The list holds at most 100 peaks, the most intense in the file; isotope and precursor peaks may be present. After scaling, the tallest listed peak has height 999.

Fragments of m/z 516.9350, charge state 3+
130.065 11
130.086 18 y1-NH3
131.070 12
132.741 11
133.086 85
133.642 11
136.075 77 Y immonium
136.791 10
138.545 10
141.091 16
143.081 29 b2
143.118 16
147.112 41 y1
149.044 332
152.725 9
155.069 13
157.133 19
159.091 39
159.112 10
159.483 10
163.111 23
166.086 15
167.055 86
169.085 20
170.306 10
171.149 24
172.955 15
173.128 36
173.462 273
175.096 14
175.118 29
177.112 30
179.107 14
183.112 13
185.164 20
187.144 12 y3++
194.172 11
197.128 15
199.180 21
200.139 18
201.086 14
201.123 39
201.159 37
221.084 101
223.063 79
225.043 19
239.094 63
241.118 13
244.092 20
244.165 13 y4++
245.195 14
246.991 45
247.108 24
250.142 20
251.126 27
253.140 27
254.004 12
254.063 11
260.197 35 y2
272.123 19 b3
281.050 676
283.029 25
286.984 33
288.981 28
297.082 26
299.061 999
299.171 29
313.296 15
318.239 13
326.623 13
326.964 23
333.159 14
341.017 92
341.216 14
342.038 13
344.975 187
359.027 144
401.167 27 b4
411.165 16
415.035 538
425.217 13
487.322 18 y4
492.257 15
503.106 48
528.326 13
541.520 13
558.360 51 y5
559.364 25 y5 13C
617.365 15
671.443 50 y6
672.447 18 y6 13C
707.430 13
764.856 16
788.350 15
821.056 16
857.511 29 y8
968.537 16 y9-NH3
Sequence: AAEEYQDALANLLK
Chance of being right: 0.45
Other contenders: AAEEYQDALANILK, 0.45
I/L variants: identical fragment masses.

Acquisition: Peptides were produced with trypsin as the protease. Fragmentation by HCD; spectra measured on Orbitrap Fusion.